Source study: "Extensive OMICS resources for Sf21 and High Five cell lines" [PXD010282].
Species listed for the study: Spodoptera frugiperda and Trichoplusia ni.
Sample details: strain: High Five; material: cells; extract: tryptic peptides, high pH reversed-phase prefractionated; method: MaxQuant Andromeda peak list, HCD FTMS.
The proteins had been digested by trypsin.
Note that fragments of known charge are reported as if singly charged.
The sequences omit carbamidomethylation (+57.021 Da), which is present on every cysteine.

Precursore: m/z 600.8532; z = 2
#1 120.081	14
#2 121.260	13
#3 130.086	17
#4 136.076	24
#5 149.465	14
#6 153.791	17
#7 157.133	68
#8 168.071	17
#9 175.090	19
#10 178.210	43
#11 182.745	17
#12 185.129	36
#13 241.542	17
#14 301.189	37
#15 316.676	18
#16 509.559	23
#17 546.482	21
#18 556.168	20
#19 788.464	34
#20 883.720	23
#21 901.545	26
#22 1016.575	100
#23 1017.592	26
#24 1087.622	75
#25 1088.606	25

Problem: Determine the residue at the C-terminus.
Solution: It is lysine (K).

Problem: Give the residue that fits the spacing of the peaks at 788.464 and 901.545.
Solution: Spacing 113.081 -> leucine or isoleucine (L/I), residue mass 113.084.

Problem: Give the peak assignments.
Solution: y3 301.189, y7 788.464, y8 901.545, y9 1016.575, y10 1087.622, b2 185.129, y1-17 130.086, a2 157.133, imm(F) 120.081

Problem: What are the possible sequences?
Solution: IADLNFLIGPK
ID confidence: 0.99

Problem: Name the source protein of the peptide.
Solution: General transcription and DNA repair factor IIH helicase/translocase subunit XPB (SFRICE_006290, A0A2H1W7N6, Spodoptera frugiperda), residues 221 to 231 (shared; other genes: 2).

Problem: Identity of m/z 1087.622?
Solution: Assignment for m/z 1087.622: y10, i.e. the last 10 residues (ADLNFLIGPK), charge 1+.

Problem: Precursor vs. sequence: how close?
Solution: Expected m/z 600.8530; deviation +0.4 ppm.

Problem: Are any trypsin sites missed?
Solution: Count: 0.